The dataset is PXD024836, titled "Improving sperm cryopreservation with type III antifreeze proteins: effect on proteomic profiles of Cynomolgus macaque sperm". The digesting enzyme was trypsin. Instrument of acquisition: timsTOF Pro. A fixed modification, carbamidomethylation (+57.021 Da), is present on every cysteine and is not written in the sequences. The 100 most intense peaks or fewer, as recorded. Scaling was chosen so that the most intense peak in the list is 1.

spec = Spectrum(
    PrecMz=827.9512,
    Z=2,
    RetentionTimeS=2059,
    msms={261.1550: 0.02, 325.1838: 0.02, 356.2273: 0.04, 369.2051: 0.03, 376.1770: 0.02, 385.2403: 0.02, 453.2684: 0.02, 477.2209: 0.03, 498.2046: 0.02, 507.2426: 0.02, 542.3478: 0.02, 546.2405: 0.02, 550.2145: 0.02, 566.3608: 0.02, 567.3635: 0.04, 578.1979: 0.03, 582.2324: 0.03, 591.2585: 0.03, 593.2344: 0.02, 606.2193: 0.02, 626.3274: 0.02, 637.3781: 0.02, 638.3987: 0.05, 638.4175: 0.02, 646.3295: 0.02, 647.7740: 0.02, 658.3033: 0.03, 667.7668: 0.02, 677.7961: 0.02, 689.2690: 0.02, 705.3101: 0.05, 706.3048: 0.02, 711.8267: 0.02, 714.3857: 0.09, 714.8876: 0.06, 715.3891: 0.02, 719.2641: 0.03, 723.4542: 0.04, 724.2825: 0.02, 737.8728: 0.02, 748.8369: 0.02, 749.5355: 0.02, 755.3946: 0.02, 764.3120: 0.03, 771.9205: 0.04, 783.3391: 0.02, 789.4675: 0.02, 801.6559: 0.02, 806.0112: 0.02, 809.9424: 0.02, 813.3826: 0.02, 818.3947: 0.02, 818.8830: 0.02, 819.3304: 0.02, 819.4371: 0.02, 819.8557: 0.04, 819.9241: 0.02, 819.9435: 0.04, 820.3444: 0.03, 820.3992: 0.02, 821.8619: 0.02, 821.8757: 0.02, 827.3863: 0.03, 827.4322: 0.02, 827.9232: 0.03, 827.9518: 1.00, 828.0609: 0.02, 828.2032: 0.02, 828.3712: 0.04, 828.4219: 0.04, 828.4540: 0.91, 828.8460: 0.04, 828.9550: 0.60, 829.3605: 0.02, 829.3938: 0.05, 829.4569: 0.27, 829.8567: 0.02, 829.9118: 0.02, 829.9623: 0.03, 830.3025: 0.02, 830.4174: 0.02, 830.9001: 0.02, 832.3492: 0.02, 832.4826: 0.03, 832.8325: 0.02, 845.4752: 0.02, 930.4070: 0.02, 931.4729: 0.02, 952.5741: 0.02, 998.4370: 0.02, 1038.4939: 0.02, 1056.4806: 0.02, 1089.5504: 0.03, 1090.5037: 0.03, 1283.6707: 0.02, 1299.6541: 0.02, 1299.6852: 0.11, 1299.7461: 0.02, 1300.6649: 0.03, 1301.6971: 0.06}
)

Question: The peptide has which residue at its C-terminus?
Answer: K = lysine.

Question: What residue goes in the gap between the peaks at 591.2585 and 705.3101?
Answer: A gap of 114.0516 fits asparagine (N), residue mass 114.0429.

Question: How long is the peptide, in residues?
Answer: 16 residues long.

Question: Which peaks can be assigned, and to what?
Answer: 261.16 is y2, 376.18 is y3, 477.22 is y4, 591.26 is y5, 705.31 is y6, 818.39 is y7, 931.47 is y8, 1089.55 is y10, 1299.69 is y12, 714.39 is y13(2+), 356.23 is b4, 566.36 is b6, 819.44 is prec-17(2+), 827.95 is prec(2+), 714.89 is y13(2+) 13C, 715.39 is y13(2+) 13C2, 819.94 is prec-17(2+) 13C

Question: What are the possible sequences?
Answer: GGLKPLASLLNNTDNK (firm)